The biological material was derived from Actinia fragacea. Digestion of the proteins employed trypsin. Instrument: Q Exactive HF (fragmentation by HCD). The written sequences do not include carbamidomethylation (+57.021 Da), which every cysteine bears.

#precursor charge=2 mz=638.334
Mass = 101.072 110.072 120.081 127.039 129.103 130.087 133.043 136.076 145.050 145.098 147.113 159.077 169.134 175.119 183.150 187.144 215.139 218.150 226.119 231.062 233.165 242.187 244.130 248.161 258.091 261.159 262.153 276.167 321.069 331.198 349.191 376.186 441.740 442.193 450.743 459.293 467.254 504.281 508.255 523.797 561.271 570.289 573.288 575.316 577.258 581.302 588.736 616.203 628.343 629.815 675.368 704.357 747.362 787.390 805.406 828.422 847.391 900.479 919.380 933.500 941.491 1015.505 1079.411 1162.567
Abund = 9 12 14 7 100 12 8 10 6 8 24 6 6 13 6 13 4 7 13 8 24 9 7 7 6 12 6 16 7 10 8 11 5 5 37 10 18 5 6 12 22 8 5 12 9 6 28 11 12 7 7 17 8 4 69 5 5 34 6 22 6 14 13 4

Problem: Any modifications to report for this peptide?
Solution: Modifications to report: none.

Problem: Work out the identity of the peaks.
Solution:
y1 +K 147.113
y3 +PS 331.198
y4 +K 459.293
y6 +TD 675.368
y8 +PQ 900.479
y8^2 450.743
y9 +D 1015.505
y9^2 508.255
y10 +F 1162.567
b2 +IF 261.159
b3 +D 376.186
y1-H2O 129.103
y1-NH3 130.087
y8-H2O^2 441.740
a2 233.165
precursor-NH3^2 629.815
int DPQT 442.193
int PQTDK 570.289
Q immonium 101.072
F immonium 120.081

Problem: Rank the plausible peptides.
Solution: IFDPQTDKPSK 99%